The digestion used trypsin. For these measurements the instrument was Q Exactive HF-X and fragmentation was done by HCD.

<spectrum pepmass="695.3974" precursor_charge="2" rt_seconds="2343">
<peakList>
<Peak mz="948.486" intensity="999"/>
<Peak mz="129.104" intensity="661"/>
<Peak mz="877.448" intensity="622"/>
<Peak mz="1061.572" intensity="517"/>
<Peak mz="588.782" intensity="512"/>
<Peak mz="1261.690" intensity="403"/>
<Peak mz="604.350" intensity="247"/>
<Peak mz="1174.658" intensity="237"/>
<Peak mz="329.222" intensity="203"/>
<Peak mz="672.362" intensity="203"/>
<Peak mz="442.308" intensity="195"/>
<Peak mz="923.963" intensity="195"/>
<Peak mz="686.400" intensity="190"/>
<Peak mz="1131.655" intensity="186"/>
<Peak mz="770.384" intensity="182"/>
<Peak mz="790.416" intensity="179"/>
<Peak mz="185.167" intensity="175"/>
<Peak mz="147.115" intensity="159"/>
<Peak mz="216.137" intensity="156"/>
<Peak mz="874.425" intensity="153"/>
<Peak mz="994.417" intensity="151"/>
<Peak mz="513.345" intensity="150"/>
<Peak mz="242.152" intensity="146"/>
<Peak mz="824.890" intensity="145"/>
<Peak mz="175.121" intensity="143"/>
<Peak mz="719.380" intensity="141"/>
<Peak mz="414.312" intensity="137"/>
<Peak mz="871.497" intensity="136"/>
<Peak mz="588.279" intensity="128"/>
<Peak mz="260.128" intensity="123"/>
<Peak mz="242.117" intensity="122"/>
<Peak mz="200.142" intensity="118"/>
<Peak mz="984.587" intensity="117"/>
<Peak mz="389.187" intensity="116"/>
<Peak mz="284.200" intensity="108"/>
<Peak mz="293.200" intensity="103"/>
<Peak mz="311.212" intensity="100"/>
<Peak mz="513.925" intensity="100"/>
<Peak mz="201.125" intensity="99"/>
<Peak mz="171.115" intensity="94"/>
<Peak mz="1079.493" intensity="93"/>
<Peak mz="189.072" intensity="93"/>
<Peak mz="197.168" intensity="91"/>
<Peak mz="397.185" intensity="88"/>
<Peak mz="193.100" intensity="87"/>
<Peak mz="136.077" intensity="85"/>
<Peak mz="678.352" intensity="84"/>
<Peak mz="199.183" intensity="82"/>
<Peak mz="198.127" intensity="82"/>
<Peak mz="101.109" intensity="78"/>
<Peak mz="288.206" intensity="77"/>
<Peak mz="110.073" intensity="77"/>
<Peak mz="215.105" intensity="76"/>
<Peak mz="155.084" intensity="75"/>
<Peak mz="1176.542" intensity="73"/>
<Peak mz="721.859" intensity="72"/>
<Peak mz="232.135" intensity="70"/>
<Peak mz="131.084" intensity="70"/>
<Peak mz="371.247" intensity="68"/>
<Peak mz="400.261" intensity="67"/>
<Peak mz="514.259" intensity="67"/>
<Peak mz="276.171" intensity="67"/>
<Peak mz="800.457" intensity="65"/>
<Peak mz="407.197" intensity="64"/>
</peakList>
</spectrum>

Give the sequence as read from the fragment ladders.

The precursor at m/z 695.3974 with charge 2+ has a neutral mass of 1388.780 Da.

y series, C-terminal end first, starting from the mass of water plus a proton (19.018):
y1 175.121: +156.103 = R
y2 276.171: +101.050 = T
y(n) 604.350: +328.179 = a gap (residues unknown)
y(n) 719.380: +115.030 = D
y(n) 790.416: +71.036 = A
y(n) 877.448: +87.032 = S
y(n) 948.486: +71.038 = A
y(n) 1061.572: +113.086 = L/I
y(n) 1174.658: +113.086 = L/I
y(n) 1261.690: +87.032 = S
Going from the last y ion to the whole peptide (MH+): 128.10 = K

For the b series, read from the N-terminus and start from a proton (1.007):
b2 216.137: +215.130 = a gap that fits K + S (order open)
b3 329.222: +113.085 = L/I
b4 442.308: +113.086 = L/I
b5 513.345: +71.037 = A

So far the sequence reads KSLLASAD<328.179>TR, with masses in place of the unread parts. Each L may be isoleucine.

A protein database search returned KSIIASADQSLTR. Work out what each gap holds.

QSL accounts for the 328.179 gap (calc. 328.175).
Calculated mass 1388.762 Da; observed 1388.780 Da.

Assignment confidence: 0.99
Fragment annotation:
101.109: a1
175.121: y1
198.127: b2-H2O
201.125: int SI
216.137: b2
276.171: y2
311.212: b3-H2O
329.222: b3
371.247: y3-H2O
414.312: a4
442.308: b4
513.345: b5
604.350: y5
719.380: y6
790.416: y7
877.448: y8
948.486: y9
1061.572: y10
1174.658: y11
1261.690: y12